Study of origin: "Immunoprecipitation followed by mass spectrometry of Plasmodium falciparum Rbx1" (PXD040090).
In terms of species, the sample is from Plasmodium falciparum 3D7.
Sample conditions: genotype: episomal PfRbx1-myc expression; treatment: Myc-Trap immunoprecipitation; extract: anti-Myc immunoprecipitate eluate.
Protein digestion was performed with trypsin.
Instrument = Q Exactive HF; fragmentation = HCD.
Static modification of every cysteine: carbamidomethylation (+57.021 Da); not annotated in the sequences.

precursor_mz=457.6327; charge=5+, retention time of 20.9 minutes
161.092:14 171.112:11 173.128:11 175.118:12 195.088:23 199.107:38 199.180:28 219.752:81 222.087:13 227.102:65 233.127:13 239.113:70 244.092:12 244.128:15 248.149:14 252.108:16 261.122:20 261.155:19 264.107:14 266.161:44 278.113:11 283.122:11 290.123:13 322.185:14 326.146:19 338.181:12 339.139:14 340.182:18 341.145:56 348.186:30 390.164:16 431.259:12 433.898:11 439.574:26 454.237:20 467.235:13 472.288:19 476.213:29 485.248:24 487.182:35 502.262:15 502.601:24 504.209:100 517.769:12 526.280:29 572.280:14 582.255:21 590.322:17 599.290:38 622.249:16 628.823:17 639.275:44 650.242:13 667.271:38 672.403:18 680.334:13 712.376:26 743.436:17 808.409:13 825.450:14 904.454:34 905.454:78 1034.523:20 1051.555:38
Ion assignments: 261.16 y(2) +NK, 348.19 y(3) +S, 485.25 y(4) +H, 599.29 y(5) +N, 712.38 y(6) +L, 825.45 y(7) +L, 1051.56 y(9) +PE, 526.28 y(9)^2+, 590.32 y(10)^2+ +K, 439.57 y(11)^3+ +H, 502.26 y(13)^3+ +ST, 261.12 b(2) +YP, 390.16 b(3) +E, 504.21 b(4) +N, 667.27 b(5) +Y, 244.13 y(2)-NH3, 467.24 y(4)-H2O, 582.26 y(5)-NH3, 1034.52 y(9)-NH3, 517.77 y(9)-NH3^2+, 487.18 b(4)-NH3, 650.24 b(5)-NH3, 233.13 a(2), 476.21 a(4), 639.28 a(5), 326.15 internal-STH, 339.14 internal-NHS, 341.15 internal-PEN, 454.24 internal-STHK
Proposed peptide: YPENYLSTHKPELLNHSNK
Certainty: firm, 99%
Not ruled out: none
Elemental formula: C102H154N28O32 | Intensity explained: 48% | Cleavages seen: 14 of 18 | Organism: Plasmodium falciparum | Precursor neutral mass: 2283.127 Da